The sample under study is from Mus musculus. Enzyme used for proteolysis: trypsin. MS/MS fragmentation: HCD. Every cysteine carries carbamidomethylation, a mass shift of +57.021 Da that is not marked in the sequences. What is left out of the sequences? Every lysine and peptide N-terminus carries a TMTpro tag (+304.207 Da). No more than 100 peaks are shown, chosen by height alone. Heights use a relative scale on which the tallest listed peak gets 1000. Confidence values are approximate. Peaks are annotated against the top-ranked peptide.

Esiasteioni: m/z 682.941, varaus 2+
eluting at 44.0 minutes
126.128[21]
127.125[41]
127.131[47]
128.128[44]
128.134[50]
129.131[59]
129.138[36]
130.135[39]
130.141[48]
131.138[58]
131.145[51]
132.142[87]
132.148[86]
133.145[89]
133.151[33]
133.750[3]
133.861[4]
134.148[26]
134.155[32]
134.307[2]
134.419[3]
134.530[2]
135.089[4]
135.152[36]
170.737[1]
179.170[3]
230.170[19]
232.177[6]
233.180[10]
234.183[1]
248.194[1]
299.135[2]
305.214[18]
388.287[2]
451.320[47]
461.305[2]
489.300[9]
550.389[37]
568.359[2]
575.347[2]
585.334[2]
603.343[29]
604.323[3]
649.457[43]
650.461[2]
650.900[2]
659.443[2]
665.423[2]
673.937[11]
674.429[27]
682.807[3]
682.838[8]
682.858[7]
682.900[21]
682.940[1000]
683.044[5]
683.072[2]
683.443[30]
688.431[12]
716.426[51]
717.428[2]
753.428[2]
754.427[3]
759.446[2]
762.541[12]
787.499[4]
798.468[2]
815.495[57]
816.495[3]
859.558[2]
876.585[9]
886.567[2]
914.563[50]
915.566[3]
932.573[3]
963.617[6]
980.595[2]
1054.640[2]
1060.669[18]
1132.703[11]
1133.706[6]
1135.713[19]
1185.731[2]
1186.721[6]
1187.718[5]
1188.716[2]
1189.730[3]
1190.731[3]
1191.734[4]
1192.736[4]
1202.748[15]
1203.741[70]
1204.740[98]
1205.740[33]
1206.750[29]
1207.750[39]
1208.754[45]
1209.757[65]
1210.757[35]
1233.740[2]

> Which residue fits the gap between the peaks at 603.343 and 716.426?
The peaks are 113.083 apart, matching leucine or isoleucine (L/I) with residue mass 113.084.

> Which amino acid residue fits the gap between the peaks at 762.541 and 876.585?
The difference is 114.044, which corresponds to asparagine (N), residue mass 114.043.

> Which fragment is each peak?
- y1, 451.320
- y2, 550.389
- y3, 649.457
- y4, 762.541
- y5, 876.585
- y6, 963.617
- b2, 489.300
- b3, 603.343
- b4, 716.426
- b5, 815.495
- b6, 914.563
- y5-NH3, 859.558
- b3-H2O, 585.334
- b5-NH3, 798.468
- a2, 461.305
- a3, 575.347
- a4, 688.431
- a5, 787.499
- a6, 886.567
- precursor-H2O^2, 673.937
- precursor-NH3^2, 674.429
- precursor^2, 682.940
- intact tag, 305.214
- reporter ion, 126.128
- reporter ion, 127.125
- reporter ion, 127.131
- reporter ion, 128.128
- reporter ion, 128.134
- reporter ion, 129.131
- reporter ion, 129.138
- reporter ion, 130.135
- reporter ion, 130.141
- reporter ion, 131.138
- reporter ion, 131.145
- reporter ion, 132.142
- reporter ion, 132.148
- reporter ion, 133.145
- reporter ion, 133.151
- reporter ion, 134.148
- reporter ion, 134.155
- reporter ion, 135.152
- y3 isotope, 650.461
- precursor^2 isotope, 683.443
- b4 isotope, 717.428
- b5 isotope, 816.495
- b6 isotope, 915.566

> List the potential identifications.
PSNIVVK
How sure: 99%
Lower-ranked matches: nothing close